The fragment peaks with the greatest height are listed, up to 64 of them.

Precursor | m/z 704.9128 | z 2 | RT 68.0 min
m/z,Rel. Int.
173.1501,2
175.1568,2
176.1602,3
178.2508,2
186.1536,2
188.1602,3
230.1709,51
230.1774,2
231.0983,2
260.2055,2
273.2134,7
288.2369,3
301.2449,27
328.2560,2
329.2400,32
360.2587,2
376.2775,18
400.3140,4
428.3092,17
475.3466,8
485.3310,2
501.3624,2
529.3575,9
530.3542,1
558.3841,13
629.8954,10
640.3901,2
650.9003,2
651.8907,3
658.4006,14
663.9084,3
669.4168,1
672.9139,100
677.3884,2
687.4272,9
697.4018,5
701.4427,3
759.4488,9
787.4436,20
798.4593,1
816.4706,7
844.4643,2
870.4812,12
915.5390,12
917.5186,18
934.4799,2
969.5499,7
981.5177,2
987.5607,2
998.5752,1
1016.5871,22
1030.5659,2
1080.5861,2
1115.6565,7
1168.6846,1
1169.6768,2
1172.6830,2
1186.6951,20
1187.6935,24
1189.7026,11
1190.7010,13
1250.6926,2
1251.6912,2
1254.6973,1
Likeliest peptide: (+229.16)-VVTEEM(+15.99)VK(+229.16) (confidence 0.99)
Intensity explained: 70% | Backbone bonds with an ion: 7 of 7 | Protein: Alanine dehydrogenase (Dhaf_2068, B8FRW7) | Residues: 249-256 | Taxon: Desulfitobacterium hafniense | Measured neutral mass: 1407.811 Da
Annotated peaks: [(230.1709, "whole tag"), (301.2449, "a1"), (329.2400, "b1"), (376.2775, "y1"), (400.3140, "a2"), (428.3092, "b2"), (475.3466, "y2"), (501.3624, "a3"), (529.3575, "b3"), (558.3841, "y3-CH4SO"), (640.3901, "b4-H2O"), (658.4006, "b4"), (672.9139, "prec-CH4SO++"), (687.4272, "y4-CH4SO"), (759.4488, "a5"), (787.4436, "b5"), (816.4706, "y5-CH4SO"), (870.4812, "b6-CH4SO"), (917.5186, "y6-CH4SO"), (934.4799, "b6"), (969.5499, "b7-CH4SO"), (981.5177, "y6"), (1016.5871, "y7-CH4SO"), (1080.5861, "y7")]

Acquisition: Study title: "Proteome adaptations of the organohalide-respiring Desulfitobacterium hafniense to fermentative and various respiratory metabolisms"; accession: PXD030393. In terms of species, the sample is from Desulfitobacterium hafniense DCB-2. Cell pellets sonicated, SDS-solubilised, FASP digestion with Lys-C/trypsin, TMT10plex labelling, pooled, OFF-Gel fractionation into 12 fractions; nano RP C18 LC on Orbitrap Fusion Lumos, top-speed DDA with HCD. Recorded for this sample: strain: DCB-2; material: cells; extract: OFF-Gel peptide fraction; fraction: 02. enzyme=trypsin. Recorded with HCD fragmentation (instrument: Orbitrap Fusion Lumos).